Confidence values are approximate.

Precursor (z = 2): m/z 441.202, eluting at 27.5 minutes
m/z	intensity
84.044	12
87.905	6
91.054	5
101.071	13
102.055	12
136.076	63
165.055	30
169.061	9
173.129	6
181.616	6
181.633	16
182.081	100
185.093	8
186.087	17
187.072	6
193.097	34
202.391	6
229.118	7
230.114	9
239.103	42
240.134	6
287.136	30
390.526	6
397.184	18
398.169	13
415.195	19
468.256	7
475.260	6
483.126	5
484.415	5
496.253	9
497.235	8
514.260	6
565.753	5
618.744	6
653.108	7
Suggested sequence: QTGQVEGY - 0.99
Modifications: none; Molecular formula: C37H56N10O15; Calculated monoisotopic mass: 880.3927 Da; Intensity explained: 70%; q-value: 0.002; Termini: one end was not made by the enzyme; Order taken from the database: Q1-T2
Annotation:
182.081	y1
239.103	y2
230.114	b2
287.136	b3
415.195	b4
514.260	b5
397.184	b4-H2O
398.169	b4-NH3
496.253	b5-H2O
497.235	b5-NH3
101.071	a1
169.061	int(EG-H2O)
186.087	int(GQ)
187.072	int(EG)
229.118	int(VE)
84.044	E-H2O immonium
102.055	E immonium
136.076	Y immonium

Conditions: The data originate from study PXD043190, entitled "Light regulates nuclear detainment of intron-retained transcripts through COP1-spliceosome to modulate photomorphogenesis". The sample is from Arabidopsis thaliana. Sample conditions: genotype: DCS1 overexpression (YFP tag); treatment: immunoprecipitation bait DCS1 (YFP tag). Enzymatic digestion was performed using trypsin. Setup: Orbitrap Fusion, HCD.